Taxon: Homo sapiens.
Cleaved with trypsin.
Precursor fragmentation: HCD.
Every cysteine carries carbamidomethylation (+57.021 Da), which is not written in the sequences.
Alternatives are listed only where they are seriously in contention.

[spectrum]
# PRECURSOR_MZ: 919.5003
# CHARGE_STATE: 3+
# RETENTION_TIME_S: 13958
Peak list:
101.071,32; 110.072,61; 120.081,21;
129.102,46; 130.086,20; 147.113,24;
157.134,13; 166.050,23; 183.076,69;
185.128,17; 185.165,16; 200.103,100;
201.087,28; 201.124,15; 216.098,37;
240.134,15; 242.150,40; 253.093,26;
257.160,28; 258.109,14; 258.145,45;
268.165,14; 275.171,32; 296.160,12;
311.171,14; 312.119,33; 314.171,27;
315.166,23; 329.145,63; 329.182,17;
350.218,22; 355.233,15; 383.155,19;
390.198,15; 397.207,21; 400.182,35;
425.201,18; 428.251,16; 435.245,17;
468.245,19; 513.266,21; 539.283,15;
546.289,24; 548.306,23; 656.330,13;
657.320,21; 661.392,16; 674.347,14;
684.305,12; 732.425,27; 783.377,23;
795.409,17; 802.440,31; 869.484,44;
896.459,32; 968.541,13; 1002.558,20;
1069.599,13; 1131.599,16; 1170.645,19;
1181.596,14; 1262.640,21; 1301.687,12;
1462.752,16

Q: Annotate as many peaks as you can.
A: 101.071 is immonium Q, 129.102 is y(1)-H2O+, 130.086 is y(1)-NH3+, 147.113 is y(1)+, 157.134 is internal AL-CO, 183.076 is b(2)-NH3+, 185.128 is internal AL, 200.103 is b(2)+, 201.087 is internal EA, 201.124 is internal LS, 216.098 is internal SQ, 242.150 is internal LQ, 257.160 is y(2)-H2O+, 258.109 is internal QE, 258.145 is y(2)-NH3+, 275.171 is y(2)+, 296.160 is internal EAL-H2O, 311.171 is internal QLS-H2O, 312.119 is b(3)-NH3+, 314.171 is internal EAL, 315.166 is internal SQV, 329.145 is b(3)+, 329.182 is internal QLS, 355.233 is internal LLQ, 383.155 is b(4)-NH3+, 390.198 is y(3)+, 400.182 is b(4)+, 428.251 is internal LSQV, 513.266 is b(5)+, 546.289 is y(5)+, 656.330 is y(6)-H2O+, 657.320 is y(6)-NH3+, 674.347 is y(6)+, 802.440 is y(7)+, 1002.558 is y(9)+, 1131.599 is y(10)+, 1170.645 is y(21)-NH3++, 1262.640 is y(11)+, 1462.752 is y(13)+

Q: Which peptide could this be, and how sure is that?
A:
  AQEALLQLSQVLSLMETVKQGVDQK | very high, 99%

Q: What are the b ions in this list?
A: b2, b3, b4 and b5.